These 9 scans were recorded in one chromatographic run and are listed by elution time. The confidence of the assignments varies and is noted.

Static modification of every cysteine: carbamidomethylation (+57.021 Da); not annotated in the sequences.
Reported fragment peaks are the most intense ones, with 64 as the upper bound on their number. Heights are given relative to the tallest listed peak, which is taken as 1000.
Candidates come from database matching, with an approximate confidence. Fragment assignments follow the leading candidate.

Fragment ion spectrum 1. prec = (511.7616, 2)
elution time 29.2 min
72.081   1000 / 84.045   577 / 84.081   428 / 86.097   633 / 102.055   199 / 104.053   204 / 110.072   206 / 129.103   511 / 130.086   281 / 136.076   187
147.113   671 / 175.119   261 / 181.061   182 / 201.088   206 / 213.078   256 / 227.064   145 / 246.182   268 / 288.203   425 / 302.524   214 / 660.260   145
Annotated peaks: none
Sequence: no reliable match

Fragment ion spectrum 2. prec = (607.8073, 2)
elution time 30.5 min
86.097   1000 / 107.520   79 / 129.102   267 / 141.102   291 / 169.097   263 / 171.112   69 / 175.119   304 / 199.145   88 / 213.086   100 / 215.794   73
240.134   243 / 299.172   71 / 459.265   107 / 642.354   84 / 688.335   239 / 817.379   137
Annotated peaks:
175.12 y1 +R
459.27 y5
688.34 y8 +GGD
817.38 y9 +E
299.17 b4
171.11 LG internal
86.10 immonium L/I
Sequence: GALGVEGGDAAAAR (prob. 0.90)

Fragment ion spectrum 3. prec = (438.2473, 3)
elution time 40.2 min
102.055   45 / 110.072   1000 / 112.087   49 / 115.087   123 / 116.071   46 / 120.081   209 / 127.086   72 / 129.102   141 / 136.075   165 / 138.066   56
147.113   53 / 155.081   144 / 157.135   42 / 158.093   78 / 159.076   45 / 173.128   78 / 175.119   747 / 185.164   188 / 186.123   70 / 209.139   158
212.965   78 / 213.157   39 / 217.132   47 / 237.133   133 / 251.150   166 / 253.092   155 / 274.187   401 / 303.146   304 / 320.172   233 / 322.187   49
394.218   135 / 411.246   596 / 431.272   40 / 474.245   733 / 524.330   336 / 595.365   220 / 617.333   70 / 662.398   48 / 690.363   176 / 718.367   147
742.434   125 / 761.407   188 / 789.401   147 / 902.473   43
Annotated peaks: none
Sequence: unknown

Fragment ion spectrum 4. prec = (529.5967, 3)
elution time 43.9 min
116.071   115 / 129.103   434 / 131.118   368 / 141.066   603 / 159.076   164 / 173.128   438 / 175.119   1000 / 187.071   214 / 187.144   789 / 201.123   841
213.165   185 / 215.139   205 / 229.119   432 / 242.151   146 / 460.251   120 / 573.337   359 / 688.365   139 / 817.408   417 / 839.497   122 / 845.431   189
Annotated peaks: none
Sequence: no confident match

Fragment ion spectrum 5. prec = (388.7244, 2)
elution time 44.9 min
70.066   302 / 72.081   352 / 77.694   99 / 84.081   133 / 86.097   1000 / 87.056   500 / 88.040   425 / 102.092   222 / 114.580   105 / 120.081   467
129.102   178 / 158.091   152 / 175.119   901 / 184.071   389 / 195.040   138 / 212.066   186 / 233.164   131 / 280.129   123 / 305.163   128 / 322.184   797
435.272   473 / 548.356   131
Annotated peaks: none
Sequence: no reliable match

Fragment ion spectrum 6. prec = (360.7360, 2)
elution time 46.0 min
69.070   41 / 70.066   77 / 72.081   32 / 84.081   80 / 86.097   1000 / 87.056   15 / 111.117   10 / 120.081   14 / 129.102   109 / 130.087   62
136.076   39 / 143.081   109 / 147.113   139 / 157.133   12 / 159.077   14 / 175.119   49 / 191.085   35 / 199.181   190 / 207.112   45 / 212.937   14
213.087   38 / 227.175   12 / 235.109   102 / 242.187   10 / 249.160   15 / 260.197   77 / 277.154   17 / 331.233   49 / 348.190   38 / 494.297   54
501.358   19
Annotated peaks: none
Sequence: no confident match

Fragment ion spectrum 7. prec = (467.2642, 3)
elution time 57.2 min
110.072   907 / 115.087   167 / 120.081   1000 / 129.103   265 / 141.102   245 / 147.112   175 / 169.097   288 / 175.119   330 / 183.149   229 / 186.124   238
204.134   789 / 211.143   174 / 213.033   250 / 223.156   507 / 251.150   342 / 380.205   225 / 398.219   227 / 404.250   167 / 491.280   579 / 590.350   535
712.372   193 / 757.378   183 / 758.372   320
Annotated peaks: none
Sequence: unassigned

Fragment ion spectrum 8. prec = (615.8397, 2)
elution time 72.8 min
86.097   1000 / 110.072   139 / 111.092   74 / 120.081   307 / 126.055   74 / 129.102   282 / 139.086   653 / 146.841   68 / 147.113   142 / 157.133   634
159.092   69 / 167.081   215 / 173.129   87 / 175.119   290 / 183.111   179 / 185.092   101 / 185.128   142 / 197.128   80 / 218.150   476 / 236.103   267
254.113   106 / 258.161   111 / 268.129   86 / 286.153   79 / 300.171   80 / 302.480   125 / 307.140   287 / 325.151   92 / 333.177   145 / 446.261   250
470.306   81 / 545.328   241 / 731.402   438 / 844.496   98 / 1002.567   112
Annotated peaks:
175.12 y1 +R
731.40 y6
844.50 y7 +I
185.13 b2 +IA
157.13 a2
86.10 immonium L/I
Sequence: IADSIQVSEIR (prob. 0.65)

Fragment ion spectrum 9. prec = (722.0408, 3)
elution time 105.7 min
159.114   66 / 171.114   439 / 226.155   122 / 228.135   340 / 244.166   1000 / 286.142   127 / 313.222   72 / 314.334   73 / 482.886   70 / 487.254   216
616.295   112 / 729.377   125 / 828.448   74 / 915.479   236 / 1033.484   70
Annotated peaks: none
Sequence: unknown

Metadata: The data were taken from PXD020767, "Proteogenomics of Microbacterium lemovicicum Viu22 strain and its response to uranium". The sample material stems from Microbacterium sp. LEw-1055. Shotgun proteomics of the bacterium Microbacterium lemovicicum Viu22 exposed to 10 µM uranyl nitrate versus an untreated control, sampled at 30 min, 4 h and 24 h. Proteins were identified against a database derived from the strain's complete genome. Protein cleavage by trypsin. Acquired on Q Exactive HF.